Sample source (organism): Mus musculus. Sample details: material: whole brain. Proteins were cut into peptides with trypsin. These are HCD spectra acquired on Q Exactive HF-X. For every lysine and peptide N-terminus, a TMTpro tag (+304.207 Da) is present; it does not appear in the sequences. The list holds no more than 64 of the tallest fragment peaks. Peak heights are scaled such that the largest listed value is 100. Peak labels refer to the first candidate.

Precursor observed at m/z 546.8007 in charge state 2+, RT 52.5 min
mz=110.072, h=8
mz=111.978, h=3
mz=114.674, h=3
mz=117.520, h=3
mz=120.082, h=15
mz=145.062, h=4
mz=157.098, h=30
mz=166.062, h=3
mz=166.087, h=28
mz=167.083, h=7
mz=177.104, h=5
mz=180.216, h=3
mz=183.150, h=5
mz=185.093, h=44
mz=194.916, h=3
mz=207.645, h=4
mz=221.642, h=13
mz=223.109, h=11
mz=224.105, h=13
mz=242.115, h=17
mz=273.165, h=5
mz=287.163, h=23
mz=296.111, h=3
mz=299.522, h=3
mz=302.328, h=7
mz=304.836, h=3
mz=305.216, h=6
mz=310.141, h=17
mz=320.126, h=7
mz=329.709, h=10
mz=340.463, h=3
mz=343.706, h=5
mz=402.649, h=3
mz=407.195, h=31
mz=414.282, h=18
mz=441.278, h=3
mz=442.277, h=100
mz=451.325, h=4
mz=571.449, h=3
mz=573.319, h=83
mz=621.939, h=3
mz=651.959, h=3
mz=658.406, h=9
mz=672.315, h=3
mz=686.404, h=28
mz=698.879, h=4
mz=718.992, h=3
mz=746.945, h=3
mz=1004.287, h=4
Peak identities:
ion	m/z
immonium H	110.072
immonium F	120.082
internal-SG	145.062
internal-PS-CO	157.098
y1	166.087
internal-PS-H2O	167.083
internal-PS	185.093
y2	223.109
internal-PSG-H2O	224.105
internal-PSG	242.115
intact tag	305.216
y3	310.141
y4	407.195
a1	414.282
b1	442.277
b2	573.319
a3	658.406
b3	686.404
Interpretation: HMLPSGF
How sure: high, 99%
Runners-up: none in contention
Chemical formula: C44[13C]7H78N10[15N]2O12S
Monoisotopic mass: 1091.5758 Da
Share of listed intensity explained: 75%
Bond coverage: 6 of 6
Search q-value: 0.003
Protein: Large ribosomal subunit protein eL32 (Rpl32, P62911)
Position in protein: 68-74